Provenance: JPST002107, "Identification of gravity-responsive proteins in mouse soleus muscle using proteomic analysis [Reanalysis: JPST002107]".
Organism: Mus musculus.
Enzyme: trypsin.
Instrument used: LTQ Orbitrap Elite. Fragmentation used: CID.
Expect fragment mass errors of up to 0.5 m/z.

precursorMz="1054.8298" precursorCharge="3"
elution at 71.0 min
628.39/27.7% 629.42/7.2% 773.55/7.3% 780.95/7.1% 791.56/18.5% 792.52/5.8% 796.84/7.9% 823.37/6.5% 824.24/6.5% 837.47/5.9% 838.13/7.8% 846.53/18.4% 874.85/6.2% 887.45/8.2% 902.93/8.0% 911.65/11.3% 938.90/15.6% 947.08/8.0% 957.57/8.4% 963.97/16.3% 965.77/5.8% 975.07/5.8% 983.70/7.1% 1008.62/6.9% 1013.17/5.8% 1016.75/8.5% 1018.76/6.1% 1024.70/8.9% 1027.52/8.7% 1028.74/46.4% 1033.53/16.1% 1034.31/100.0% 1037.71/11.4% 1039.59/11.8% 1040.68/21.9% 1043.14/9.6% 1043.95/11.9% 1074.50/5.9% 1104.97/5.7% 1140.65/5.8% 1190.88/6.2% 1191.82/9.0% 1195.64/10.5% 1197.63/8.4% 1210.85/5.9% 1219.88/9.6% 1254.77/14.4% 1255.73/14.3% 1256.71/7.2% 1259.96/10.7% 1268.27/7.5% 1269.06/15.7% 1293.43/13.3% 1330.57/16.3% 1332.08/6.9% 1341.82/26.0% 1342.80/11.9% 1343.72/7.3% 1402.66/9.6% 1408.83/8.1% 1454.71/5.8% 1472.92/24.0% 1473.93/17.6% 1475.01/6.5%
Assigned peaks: 628.39 -> y6, 791.56 -> y7, 1039.59 -> y9, 1140.65 -> y10, 1197.63 -> y11, 1254.77 -> y12, 1341.82 -> y13, 1472.92 -> y14, 1195.64 -> y22²⁺, 1330.57 -> y24²⁺, 887.45 -> y24³⁺, 1016.75 -> b8, 911.65 -> b15²⁺, 983.70 -> b17²⁺, 1268.27 -> b22²⁺, 629.42 -> y6 13C, 792.52 -> y7 13C, 1255.73 -> y12 13C, 1342.80 -> y13 13C, 1473.93 -> y14 13C
Possible peptides: {"C[+57.0215]DIDIRKDLYANNVMSGGTTM[+15.9949]YPGIADR": "fairly high"}
Mods: carbamidomethylation on C1 and oxidation on M21
Matched intensity: 33%
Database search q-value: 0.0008
Source protein: Actin, alpha skeletal muscle (Acta1, P68134)
Protein positions: 287-314
Taxon: Mus musculus
Precursor neutral mass: 3161.468 Da
Residues whose order the peaks leave open: C1-D4, I5-R6, K7-D8, L9-V14, T20-M21, P23-R28